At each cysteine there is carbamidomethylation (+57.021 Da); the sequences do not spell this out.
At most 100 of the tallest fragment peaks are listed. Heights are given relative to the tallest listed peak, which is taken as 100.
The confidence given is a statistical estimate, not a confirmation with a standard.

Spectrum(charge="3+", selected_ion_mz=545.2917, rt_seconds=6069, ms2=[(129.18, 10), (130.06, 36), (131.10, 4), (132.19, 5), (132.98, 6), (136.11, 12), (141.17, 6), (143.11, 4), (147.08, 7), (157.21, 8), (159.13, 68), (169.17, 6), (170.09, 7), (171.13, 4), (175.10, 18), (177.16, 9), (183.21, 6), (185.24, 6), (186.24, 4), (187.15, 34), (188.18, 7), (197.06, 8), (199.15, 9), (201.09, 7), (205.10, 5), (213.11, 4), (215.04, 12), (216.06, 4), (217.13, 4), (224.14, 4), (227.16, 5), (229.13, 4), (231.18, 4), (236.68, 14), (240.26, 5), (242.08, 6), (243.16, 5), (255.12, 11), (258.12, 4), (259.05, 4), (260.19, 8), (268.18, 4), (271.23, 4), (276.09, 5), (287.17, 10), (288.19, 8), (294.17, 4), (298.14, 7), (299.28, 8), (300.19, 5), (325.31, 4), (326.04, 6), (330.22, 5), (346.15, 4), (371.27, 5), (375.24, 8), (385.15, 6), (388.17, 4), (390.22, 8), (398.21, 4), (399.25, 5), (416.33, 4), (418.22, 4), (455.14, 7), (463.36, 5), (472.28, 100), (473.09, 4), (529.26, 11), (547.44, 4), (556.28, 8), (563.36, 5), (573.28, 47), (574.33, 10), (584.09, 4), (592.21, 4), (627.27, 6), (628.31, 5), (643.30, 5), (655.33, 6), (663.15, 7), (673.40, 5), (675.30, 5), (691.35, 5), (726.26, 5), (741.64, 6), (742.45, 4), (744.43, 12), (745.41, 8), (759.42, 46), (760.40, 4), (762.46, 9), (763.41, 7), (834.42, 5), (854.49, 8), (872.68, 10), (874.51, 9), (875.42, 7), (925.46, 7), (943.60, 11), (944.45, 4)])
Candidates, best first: {"AGFGGTTVALWTPVTR": "99%"}
Mods: none
Molecular formula: C75H116N20O21
Mass error: -5.6 ppm
Matched intensity: 43%
Backbone bonds with an ion: 10 of 15
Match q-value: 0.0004
Source protein: Glutathione peroxidase (AB1Y20_021876, A0AB34JJK8)
Position in protein: 102-117
Protein's organism: Prymnesium parvum
Order not fixed by the main ion series: A1-G2, F3-G5, V14-T15
Peak assignments: [(129.18, "b2"), (159.13, "W immonium"), (175.10, "y1"), (236.68, "y4(2+)"), (287.17, "y5(2+)"), (375.24, "y3"), (390.22, "b5"), (472.28, "y4"), (473.09, "y4 M+1"), (573.28, "y5"), (592.21, "b7"), (691.35, "b8"), (744.43, "b9-H2O or y14-H2O(2+)"), (759.42, "y6"), (760.40, "y6 M+1"), (762.46, "b9"), (854.49, "y7-H2O"), (872.68, "y7"), (943.60, "y8"), (944.45, "y8 M+1")]

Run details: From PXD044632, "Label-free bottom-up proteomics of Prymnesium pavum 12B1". The sample was obtained from Prymnesium parvum. Sample conditions: strain: 12B1; material: lyophilized cell pellet; extract: tryptic peptides (urea/SDS lysate). Protease: trypsin. Run on Orbitrap Fusion, fragmented with HCD. Expect fragment mass errors of up to 0.5 m/z.